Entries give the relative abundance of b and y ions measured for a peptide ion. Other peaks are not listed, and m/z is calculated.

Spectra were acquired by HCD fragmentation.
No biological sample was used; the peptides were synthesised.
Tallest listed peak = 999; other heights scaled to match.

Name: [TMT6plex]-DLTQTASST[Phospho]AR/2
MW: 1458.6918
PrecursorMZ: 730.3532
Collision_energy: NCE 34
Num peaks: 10
175.119 709 y(1)
246.156 999 y(2)
345.197 569 b(1)
458.281 220 b(2)
559.329 240 b(3)
687.387 290 b(4)
788.435 200 b(5)
859.472 270 b(6)
946.504 310 b(7)
1033.536 50 b(8)

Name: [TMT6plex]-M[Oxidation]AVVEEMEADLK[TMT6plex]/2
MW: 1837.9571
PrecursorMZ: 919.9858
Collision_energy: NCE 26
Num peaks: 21
376.276 440 y(1)
377.206 200 b(1)
448.243 120 b(2)
489.360 999 y(2)
547.311 260 b(3)
604.387 130 y(3)
646.380 200 b(4)
675.424 200 y(4)
775.422 130 b(5)
804.466 90 y(5)
904.465 180 b(6)
935.507 210 y(6)
1035.505 70 b(7)
1064.550 150 y(7)
1164.548 120 b(8)
1193.592 250 y(8)
1235.585 90 b(9)
1292.661 300 y(9)
1350.612 460 b(10)
1391.729 100 y(10)
1462.766 180 y(11)

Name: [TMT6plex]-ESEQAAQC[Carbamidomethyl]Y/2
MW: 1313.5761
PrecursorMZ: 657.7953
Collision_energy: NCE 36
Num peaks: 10
182.081 110 y(1)
342.112 370 y(2)
359.213 110 b(1)
446.245 80 b(2)
470.170 10 y(3)
575.287 370 b(3)
703.346 919 b(4)
774.383 999 b(5)
845.420 769 b(6)
973.479 360 b(7)

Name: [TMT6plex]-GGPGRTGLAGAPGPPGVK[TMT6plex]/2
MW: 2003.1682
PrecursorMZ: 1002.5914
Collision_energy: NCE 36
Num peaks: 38
287.192 50 b(1)
344.213 60 b(2)
376.276 729 y(1)
475.344 90 y(2)
498.287 20 b(4)
527.304 30 b(10)^2+
532.366 60 y(3)
562.822 160 b(11)^2+
611.349 20 b(12)^2+
629.418 270 y(4)
639.859 280 b(13)^2+
654.388 90 b(5)
688.386 120 b(14)^2+
726.471 629 y(5)
736.912 30 b(15)^2+
755.436 30 b(6)
765.423 180 b(16)^2+
783.493 160 y(6)
812.458 20 b(7)
814.957 150 b(17)^2+
830.988 70 y(16)^2+
859.499 60 y(17)^2+
880.545 999 y(7)
925.542 120 b(8)
951.582 90 y(8)
996.579 80 b(9)
1008.604 110 y(9)
1053.600 130 b(10)
1079.641 150 y(10)
1124.637 529 b(11)
1221.690 40 b(12)
1249.747 50 y(12)
1278.712 330 b(13)
1350.794 50 y(13)
1375.764 50 b(14)
1529.839 50 b(16)
1628.907 120 b(17)
1717.991 20 y(17)

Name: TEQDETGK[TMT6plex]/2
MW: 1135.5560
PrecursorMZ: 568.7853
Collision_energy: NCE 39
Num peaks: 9
231.098 350 b(2)
359.156 50 b(3)
376.276 160 y(1)
433.297 999 y(2)
474.183 40 b(4)
534.345 909 y(3)
663.387 430 y(4)
778.414 450 y(5)
906.473 110 y(6)

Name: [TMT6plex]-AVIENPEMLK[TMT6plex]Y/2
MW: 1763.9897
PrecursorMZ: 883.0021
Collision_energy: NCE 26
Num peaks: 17
301.207 260 b(1)
400.276 480 b(2)
513.360 350 b(3)
539.339 130 y(2)
642.402 549 b(4)
652.423 100 y(3)
756.445 699 b(5)
783.464 200 y(4)
792.465 999 b(10)^2+
982.541 150 b(7)
1009.559 799 y(6)
1113.581 190 b(8)
1123.602 480 y(7)
1226.665 180 b(9)
1252.645 450 y(8)
1365.729 420 y(9)
1464.797 270 y(10)

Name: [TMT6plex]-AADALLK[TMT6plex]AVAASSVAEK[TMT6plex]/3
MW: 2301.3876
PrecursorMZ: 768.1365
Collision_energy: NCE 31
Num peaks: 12
487.271 333 b(3)
571.371 333 b(7)^2+
576.355 333 y(3)
606.889 666 b(8)^2+
656.424 999 b(9)^2+
691.942 666 b(10)^2+
727.461 666 b(11)^2+
762.456 666 y(5)
849.488 333 y(6)
908.569 666 y(14)^2+
920.525 333 y(7)
991.562 666 y(8)

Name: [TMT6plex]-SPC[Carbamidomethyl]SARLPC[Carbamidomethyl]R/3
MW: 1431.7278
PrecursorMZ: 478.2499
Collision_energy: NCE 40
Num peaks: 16
175.119 999 y(1)
216.605 40 y(3)^2+
317.202 549 b(1)
335.150 60 y(2)
386.716 50 y(6)^2+
430.232 60 y(7)^2+
432.202 490 y(3)
444.732 509 b(6)^2+
501.274 120 b(7)^2+
510.247 30 y(8)^2+
545.286 300 y(4)
558.774 230 y(9)^2+
574.286 170 b(3)
629.815 70 b(9)^2+
661.318 160 b(4)
732.355 100 b(5)

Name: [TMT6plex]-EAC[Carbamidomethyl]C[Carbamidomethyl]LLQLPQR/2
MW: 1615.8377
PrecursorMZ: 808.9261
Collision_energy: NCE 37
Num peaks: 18
175.119 779 y(1)
303.178 61 y(2)
359.213 999 b(1)
400.230 926 y(3)
430.250 366 b(2)
513.314 329 y(4)
590.281 317 b(3)
641.373 207 y(5)
750.311 585 b(4)
754.457 219 y(6)
863.395 767 b(5)
867.541 122 y(7)
976.479 512 b(6)
1027.572 171 y(8)
1104.538 585 b(7)
1187.602 183 y(9)
1217.622 195 b(8)
1258.640 378 y(10)

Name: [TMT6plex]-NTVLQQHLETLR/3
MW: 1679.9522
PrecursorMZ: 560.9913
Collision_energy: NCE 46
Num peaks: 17
175.119 400 y(1)
288.203 70 y(2)
344.213 310 b(1)
384.722 30 y(6)^2+
389.251 160 y(3)
445.261 999 b(2)
518.293 200 y(4)
525.798 20 b(7)^2+
544.329 789 b(3)
631.377 330 y(5)
657.413 370 b(4)
768.436 160 y(6)
785.472 180 b(5)
896.495 60 y(7)
913.530 50 b(6)
1024.553 30 y(8)
1137.637 30 y(9)

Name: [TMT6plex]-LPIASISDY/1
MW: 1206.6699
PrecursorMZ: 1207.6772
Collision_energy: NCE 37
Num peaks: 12
182.081 30 y(1)
297.108 20 y(2)
343.254 999 b(1)
384.140 30 y(3)
440.307 230 b(2)
553.391 300 b(3)
624.428 300 b(4)
711.460 290 b(5)
824.544 40 b(6)
865.430 20 y(8)
911.576 20 b(7)
1026.603 40 b(8)

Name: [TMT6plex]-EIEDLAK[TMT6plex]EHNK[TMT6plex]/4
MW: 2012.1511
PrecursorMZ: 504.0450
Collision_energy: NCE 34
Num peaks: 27
314.192 340 y(3)^2+
359.213 120 b(1)
371.898 90 y(5)^3+
376.276 280 y(1)
378.714 50 y(4)^2+
395.577 130 y(6)^3+
433.271 779 y(7)^3+
471.614 60 y(8)^3+
472.297 220 b(2)
490.319 869 y(2)
508.621 210 b(9)^3+
514.628 40 y(9)^3+
546.635 130 b(10)^3+
552.322 80 y(10)^3+
557.343 300 y(5)^2+
592.861 310 y(6)^2+
601.339 160 b(3)
627.378 200 y(3)
629.376 490 b(7)^2+
649.403 50 y(7)^2+
693.898 789 b(8)^2+
706.917 70 y(8)^2+
716.366 999 b(4)
756.420 60 y(4)
762.427 30 b(9)^2+
829.450 150 b(5)
900.488 60 b(6)